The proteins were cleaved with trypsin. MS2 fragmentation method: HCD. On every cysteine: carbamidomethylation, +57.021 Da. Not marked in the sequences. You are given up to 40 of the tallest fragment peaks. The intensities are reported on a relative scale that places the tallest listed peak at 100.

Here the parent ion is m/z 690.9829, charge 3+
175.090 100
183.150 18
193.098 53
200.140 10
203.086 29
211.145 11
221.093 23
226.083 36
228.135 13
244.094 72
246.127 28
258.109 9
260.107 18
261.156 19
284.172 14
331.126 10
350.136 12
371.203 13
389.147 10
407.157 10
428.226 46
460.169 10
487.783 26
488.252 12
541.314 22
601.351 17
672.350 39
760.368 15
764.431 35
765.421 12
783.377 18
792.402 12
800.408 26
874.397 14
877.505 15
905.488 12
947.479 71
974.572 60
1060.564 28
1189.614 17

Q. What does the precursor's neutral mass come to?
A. By the relation M = (m/z − 1.00728) × 3, M is 2069.927 Da.

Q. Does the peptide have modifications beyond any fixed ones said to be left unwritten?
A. None.

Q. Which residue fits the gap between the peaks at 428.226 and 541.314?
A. The difference is 113.088, which corresponds to leucine or isoleucine (L/I), residue mass 113.084.

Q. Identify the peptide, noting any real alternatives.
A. AMGYESDQEIFQMIGSHK
Chance of being right: 99%
Alternative assignments: none

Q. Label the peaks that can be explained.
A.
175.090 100 a2
183.150 18 n/a
193.098 53 internal GY-CO
200.140 10 n/a
203.086 29 b2
211.145 11 n/a
221.093 23 internal GY
226.083 36 n/a
228.135 13 n/a
244.094 72 internal DQ
246.127 28 n/a
258.109 9 internal QE
260.107 18 b3
261.156 19 n/a
284.172 14 y2
331.126 10 internal SDQ
350.136 12 internal GYE
371.203 13 y3
389.147 10 n/a
407.157 10 n/a
428.226 46 y4
460.169 10 internal ESDQ
487.783 26 n/a
488.252 12 n/a
541.314 22 y5
601.351 17 n/a
672.350 39 y6
760.368 15 y13^2
764.431 35 n/a
765.421 12 n/a
783.377 18 y7-NH3
792.402 12 n/a
800.408 26 y7
874.397 14 n/a
877.505 15 n/a
905.488 12 n/a
947.479 71 y8
974.572 60 n/a
1060.564 28 y9
1189.614 17 y10